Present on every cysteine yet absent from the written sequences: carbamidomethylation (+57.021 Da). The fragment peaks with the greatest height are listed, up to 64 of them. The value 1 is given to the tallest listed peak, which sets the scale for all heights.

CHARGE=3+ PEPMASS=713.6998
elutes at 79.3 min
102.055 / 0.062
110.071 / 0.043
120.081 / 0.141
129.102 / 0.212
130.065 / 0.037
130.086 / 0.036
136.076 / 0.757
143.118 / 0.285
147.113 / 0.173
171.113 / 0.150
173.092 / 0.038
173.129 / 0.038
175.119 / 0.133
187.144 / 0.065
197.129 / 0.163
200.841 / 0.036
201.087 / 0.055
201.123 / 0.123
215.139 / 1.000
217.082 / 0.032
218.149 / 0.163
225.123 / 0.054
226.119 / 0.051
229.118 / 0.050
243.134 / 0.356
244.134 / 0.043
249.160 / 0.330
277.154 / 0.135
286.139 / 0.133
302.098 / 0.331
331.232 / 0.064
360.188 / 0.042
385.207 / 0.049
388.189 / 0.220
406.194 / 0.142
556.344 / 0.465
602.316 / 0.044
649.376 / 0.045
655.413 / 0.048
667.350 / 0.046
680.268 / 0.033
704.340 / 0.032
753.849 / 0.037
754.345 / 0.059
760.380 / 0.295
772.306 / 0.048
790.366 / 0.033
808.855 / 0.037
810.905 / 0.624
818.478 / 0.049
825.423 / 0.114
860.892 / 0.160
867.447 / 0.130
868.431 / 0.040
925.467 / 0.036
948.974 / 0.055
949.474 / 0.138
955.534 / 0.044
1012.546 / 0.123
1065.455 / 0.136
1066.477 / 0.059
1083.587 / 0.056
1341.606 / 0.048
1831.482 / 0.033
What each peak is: 147.113 y1 +K | 218.149 y2 +A | 331.232 y3 +L | 556.344 y5 +PQ | 655.413 y6 +V | 818.478 y7 +Y | 955.534 y8 +H | 1012.546 y9 +G | 1083.587 y10 +A | 667.350 y12^2 +SY | 760.380 y14^2 +GE | 810.905 y15^2 +T | 867.447 y16^2 +I | 948.974 y17^2 +Y | 243.134 b2 +EI | 406.194 b3 +Y | 129.102 y1-H2O | 130.086 y1-NH3 | 201.123 y2-NH3 | 225.123 b2-H2O | 388.189 b3-H2O | 602.316 b5-H2O | 102.055 a1 | 215.139 a2 | 197.129 internal VP | 217.082 internal ES | 226.119 internal PQ | 249.160 internal IY-CO | 277.154 internal IY | 110.071 imm H | 136.076 imm Y
Match: EIYITGESYAGHYVPQLAK
Probability: 99%
PTMs: none
Theoretical neutral mass: 2138.0684 Da
Precursor error: +4.3 ppm
Share of listed intensity explained: 69%
Bonds covered: 14 of 18
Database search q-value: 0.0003
Neutral mass: 2138.078 Da

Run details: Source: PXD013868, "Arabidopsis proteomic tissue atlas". Source species: Arabidopsis thaliana. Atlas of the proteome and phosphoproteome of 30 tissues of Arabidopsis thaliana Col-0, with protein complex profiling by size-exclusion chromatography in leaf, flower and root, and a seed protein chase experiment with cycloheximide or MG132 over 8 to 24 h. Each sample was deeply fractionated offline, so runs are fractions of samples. Experimental condition: strain: Columbia-0; genotype: wild type. Cleavage enzyme: trypsin. The spectra come from Q Exactive HF, and fragmentation was by HCD.